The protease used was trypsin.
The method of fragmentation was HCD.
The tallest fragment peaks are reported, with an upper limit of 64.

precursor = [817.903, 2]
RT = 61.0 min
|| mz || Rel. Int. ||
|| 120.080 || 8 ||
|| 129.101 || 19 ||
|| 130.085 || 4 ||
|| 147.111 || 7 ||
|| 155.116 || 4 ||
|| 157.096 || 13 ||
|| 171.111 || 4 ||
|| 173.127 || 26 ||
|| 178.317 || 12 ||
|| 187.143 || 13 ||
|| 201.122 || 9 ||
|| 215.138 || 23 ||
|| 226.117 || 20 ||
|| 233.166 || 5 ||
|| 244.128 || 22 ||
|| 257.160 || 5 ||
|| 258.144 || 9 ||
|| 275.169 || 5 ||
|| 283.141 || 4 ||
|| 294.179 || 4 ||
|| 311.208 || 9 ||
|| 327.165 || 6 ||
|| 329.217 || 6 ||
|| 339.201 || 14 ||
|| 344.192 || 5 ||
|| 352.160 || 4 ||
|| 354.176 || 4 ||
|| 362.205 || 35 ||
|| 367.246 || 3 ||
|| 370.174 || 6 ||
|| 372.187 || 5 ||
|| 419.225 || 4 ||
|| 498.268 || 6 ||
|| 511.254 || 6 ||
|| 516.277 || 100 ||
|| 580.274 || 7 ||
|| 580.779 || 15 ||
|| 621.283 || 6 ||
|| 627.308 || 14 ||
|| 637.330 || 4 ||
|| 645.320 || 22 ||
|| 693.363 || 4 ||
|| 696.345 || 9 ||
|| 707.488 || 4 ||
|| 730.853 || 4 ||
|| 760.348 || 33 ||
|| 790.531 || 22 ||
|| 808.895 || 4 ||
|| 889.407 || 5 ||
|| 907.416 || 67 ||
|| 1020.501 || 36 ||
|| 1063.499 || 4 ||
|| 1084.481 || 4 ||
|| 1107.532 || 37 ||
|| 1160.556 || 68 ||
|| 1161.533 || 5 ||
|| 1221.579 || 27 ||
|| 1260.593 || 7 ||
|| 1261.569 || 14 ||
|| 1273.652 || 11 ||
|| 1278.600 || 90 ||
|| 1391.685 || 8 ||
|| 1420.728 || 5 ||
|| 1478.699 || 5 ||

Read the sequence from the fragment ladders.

Since the precursor at m/z 817.903 has charge 2+, its neutral mass is 1633.791 Da.

Beginning at water plus a proton (19.018), read the y ions from the C-terminus:
y1 147.111: +128.093 = K
y2 275.169: +128.058 = Q
y3 362.205: +87.036 = S
y4 419.225: +57.020 = G
y5 516.277: +97.052 = P
y6 645.320: +129.043 = E
y7 760.348: +115.028 = D
y8 907.416: +147.068 = F
y9 1020.501: +113.085 = L/I
y10 1107.532: +87.031 = S
y11 1221.579: +114.047 = N
y12 1278.600: +57.021 = G
y13 1391.685: +113.085 = L/I
y14 1478.699: +87.014 = S
Last y -> MH+ (whole peptide): 156.10 = maybe R, or G + V; order not shown

b-ion ladder, read starting at the N-terminus, from a single proton (1.007):
b ion 157.096: +156.089 = maybe R, or G + V; order not shown
b ion 244.128: +87.032 = S

Together the steps give (156.089 Da)SLGNSLFDEPGSQK, with each open stretch written as its mass. L stands for leucine or isoleucine, which have the same mass.

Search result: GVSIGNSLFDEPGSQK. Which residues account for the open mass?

156.089: GV, 156.090 by calculation
Peptide mass: 1633.795 Da (calculated).

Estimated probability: 99%
Explained peaks:
516.277,y5
1278.600,y12
907.416,y8
1107.532,y10
1020.501,y9
362.205,y3
760.348,y7
1221.579,y11
173.127,int(SI-CO)
645.320,y6
244.128,b3
226.117,b3-H2O
129.101,a2
1261.569,y12-NH3
627.308,y6-H2O
339.201,b4-H2O
157.096,b2
258.144,y2-NH3
201.122,int(SI)
696.345,y13²⁺
120.080,immonium F
1391.685,y13
1260.593,y12-H2O
147.111,y1
498.268,y5-H2O
370.174,int(PGSQ)
511.254,b6-NH3
275.169,y2
372.187,int(SIGN)
1478.699,y14
889.407,y8-H2O
344.192,y3-H2O
257.160,y2-H2O
808.895,p-H2O²⁺
730.853,y14-H2O²⁺
419.225,y4
171.111,int(IG)
130.085,y1-NH3